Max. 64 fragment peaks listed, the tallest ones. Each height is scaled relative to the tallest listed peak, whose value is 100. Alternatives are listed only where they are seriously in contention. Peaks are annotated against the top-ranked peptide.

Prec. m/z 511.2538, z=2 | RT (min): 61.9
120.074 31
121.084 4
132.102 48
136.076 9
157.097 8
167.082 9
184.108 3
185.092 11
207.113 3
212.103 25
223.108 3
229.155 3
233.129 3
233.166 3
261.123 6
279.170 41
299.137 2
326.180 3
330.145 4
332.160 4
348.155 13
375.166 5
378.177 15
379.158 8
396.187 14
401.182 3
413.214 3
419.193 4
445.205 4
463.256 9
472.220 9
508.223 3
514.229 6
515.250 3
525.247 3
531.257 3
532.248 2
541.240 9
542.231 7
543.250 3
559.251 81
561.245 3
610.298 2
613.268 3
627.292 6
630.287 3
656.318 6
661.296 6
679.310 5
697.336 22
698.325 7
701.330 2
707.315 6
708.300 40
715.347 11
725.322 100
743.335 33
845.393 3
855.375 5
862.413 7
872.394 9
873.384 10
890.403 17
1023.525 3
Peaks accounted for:
- y1+, 132.102
- y2+, 279.170
- y4+, 463.256
- b2+, 185.092
- b3+, 348.155
- b4+, 445.205
- b5+, 559.251
- b7+, 743.335
- b8+, 890.403
- b2-H2O+, 167.082
- b3-H2O+, 330.145
- b5-H2O+, 541.240
- b7-H2O+, 725.322
- b8-H2O+, 872.394
- b8-NH3+, 873.384
- a2+, 157.097
- a5+, 531.257
- a8+, 862.413
- internal PN-CO, 184.108
- internal PN, 212.103
- internal PY-CO, 233.129
- internal PY, 261.123
- internal NPS, 299.137
- internal PSF, 332.160
- internal YPN, 375.166
- internal PNPS, 396.187
- internal PYPN, 472.220
- imm. Y, 136.076
Possible sequences: {"SPYPNPSFL": "98%"}
Mods: none; Molecular formula: C49H68N10O14; Theoretical neutral mass: 1020.4916 Da; Bonds covered: 6 of 8; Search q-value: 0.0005; Protein: Nuclear pore complex protein Nup155 (NUP155, O75694); Position in protein: 612-620

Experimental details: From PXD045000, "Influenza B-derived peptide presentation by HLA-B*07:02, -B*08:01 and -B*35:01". The origin of the sample is Homo sapiens. Experimental condition: strain: C1R.B*07:02; material: B-lymphoblastoid cells; genotype: transfected with HLA-B*07:02; treatment: uninfected; extract: HLA class I peptides immunopurified with W6/32 antibody; fraction: pool 2. Was there a digestion step? No, the peptides were measured without protease treatment. Measurements were performed with Q Exactive as the instrument.